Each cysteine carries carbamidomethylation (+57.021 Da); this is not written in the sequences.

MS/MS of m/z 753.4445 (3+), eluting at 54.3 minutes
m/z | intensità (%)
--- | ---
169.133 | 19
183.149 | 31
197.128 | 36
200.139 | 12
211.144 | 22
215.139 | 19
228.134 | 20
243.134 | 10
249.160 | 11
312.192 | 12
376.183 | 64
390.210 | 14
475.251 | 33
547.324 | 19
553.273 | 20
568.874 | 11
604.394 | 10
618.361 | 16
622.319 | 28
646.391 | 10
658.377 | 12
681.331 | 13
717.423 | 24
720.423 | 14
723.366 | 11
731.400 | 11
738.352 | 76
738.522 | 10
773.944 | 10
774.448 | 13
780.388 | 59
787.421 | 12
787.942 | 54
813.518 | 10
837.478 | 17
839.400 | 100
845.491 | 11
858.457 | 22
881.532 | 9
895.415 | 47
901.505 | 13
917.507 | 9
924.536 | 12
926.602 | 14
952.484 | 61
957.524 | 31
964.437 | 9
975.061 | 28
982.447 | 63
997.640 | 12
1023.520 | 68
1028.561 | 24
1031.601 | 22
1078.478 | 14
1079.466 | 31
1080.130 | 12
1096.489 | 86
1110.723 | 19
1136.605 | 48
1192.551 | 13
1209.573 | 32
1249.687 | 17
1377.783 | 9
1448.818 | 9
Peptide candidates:
  VPLTSALKAKILALTGQYGTGR, 0.99
Mods: none; Intensity explained: 37%; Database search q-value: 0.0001; Source protein: Calcium-transporting ATPase sarcoplasmic/endoplasmic reticulum type (SERCA, P22700); Residues: 535-556; Protein's organism: Drosophila melanogaster; Precursor neutral mass: 2257.312 Da
Peaks accounted for: 390.210 = y_4 | 553.273 = y_5 | 681.331 = y_6 | 738.352 = y_7 | 839.400 = y_8 | 952.484 = y_9 | 1023.520 = y_10 | 1136.605 = y_11 | 1249.687 = y_12 | 1377.783 = y_13 | 1448.818 = y_14 | 924.536 = y_18++ | 975.061 = y_19++ | 1031.601 = y_20++ | 1080.130 = y_21++ | 720.423 = y_21+++ | 197.128 = b_2 | 169.133 = a_2 | 312.192 = PLT internal
Looks chimeric with: IEKSTVEAVAKYIAAVQINSDGTFVGGDK/4 at m/z 753.40, with 243.134 = b_2 | 376.183 = y_4 | 475.251 = y_5 | 622.319 = y_6 | 658.377 = b_6 | 723.366 = y_7 | 780.388 = y_8 | 787.421 = b_7 | 858.457 = b_8 | 895.415 = y_9 | 957.524 = b_9 | 982.447 = y_10 | 1028.561 = b_10 | 1096.489 = y_11 | 1209.573 = y_12

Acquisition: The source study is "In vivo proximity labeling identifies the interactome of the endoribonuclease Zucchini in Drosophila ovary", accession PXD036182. Organism of origin: Drosophila melanogaster. Experimental condition: material: ovary; genotype: transgenic Zucchini-TurboID; treatment: bait: Zucchini-TurboID; extract: streptavidin-enriched biotinylated peptides. The protein sample was treated with trypsin for digestion. Fragmentation by HCD; spectra measured on Orbitrap Eclipse.